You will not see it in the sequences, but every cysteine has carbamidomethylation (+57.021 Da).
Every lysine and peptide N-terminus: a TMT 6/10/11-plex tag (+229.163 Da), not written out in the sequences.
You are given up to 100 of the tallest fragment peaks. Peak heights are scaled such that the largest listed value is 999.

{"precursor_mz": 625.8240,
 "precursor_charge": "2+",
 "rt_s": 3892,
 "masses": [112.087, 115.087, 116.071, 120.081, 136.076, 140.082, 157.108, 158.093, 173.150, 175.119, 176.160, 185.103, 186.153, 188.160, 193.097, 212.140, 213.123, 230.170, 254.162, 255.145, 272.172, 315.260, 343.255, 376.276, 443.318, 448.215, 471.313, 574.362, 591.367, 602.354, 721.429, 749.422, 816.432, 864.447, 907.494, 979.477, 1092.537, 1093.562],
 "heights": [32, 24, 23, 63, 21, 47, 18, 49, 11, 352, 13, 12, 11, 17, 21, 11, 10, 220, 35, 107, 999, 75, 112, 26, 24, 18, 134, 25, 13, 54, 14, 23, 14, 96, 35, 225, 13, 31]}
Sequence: LQMFDDPR
ID confidence: 0.99
Error: +0.5 ppm | Protein match: Kinesin-like protein KIF11 (KIF11, P52732) | Residues: 182-189 | Species: Homo sapiens | Measured neutral mass: 1249.633 Da
Annotated peaks: imm. R-NH3 at 112.09 | imm. F at 120.08 | y1-H2O at 157.11 | y1-NH3 at 158.09 | y1 at 175.12 | tag ion at 230.17 | y2-H2O at 254.16 | y2-NH3 at 255.15 | y2 at 272.17 | a1 at 315.26 | b1 at 343.26 | a2 at 443.32 | b2 at 471.31 | a3 at 574.36 | b3 at 602.35 | a4 at 721.43 | b4 at 749.42 | b5 at 864.45 | b6 at 979.48

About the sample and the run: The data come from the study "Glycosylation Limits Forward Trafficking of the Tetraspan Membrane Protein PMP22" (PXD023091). The biological material was derived from Homo sapiens. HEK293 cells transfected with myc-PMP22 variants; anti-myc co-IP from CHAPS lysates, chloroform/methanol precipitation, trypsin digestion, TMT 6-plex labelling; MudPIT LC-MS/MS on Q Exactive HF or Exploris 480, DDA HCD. The digestion used trypsin. Fragmentation mode: HCD.